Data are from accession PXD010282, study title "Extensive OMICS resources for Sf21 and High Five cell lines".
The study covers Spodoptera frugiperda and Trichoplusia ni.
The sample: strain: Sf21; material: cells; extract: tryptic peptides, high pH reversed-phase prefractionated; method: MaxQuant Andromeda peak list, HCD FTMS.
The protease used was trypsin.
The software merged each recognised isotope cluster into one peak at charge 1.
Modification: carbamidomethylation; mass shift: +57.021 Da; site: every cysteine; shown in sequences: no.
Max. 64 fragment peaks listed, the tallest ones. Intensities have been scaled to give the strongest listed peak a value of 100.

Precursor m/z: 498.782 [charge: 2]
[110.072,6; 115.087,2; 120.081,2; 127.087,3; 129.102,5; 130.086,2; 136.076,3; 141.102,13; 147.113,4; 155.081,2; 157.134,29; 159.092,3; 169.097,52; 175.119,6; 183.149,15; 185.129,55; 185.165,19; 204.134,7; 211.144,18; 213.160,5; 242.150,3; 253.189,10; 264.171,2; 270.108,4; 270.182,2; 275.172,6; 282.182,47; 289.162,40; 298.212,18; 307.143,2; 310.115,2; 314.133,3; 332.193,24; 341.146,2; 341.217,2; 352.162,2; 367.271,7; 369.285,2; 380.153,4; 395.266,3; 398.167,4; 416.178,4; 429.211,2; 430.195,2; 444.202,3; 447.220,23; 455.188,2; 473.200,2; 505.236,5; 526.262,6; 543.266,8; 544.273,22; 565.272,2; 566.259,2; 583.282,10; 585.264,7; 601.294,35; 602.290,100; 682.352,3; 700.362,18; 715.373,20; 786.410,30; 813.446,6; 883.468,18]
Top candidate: LPALPTDNR (90%)
Molecular formula: C43H73N13O14; Matched intensity: 61%; Residues the ladder does not order: T6-D7
Interpreted peaks: 175.119 = y1, 289.162 = y2, 505.236 = y4, 602.290 = y5, 715.373 = y6, 786.410 = y7, 883.468 = y8, 211.144 = b2, 282.182 = b3, 395.266 = b4, 585.264 = y5-17, 264.171 = b3-18, 183.149 = a2, 367.271 = a4, 141.102 = int(PA-28), 157.134 = int(AL-28), 169.097 = int(PA), 185.129 = int(AL), 314.133 = int(PTD)